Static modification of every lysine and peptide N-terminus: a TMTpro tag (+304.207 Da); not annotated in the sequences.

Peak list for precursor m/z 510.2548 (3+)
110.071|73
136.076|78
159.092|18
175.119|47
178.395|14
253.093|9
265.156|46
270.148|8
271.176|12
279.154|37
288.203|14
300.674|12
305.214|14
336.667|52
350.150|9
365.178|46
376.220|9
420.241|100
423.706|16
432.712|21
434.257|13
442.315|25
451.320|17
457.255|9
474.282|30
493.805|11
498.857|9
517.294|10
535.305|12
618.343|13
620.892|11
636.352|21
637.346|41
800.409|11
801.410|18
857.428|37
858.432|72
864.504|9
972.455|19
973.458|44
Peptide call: DHDGYYWIR
Chance of being right: 99%
Modified residues: only the fixed ones; Elemental formula: C65[13C]7H98N16[15N]2O19; Calculated monoisotopic mass: 1527.7431 Da; Backbone bonds with an ion: 8 of 8
Peaks accounted for: b(1) at 420.24, imm. Y at 136.08, imm. H at 110.07, b(3)++ at 336.67, y(1) at 175.12, b(4)++ at 365.18, y(4) at 637.35, b(2)++ at 279.15, y(6) at 857.43, y(3) at 474.28, y(7) at 972.46, imm. W at 159.09, whole tag at 305.21, y(2) at 288.20, y(2)-NH3 at 271.18, y(5) at 800.41, int HD at 253.09, int YW at 350.15, y(3)-NH3 at 457.26, b(2)-H2O++ at 270.15

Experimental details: Sample species: Saccharomyces cerevisiae. Sample conditions: strain: W303; material: cells; genotype: wild type; medium: YEPD (yeast extract, peptone, glucose); method: TMT isobaric labelling. Digest: trypsin. How were the ions fragmented? By HCD.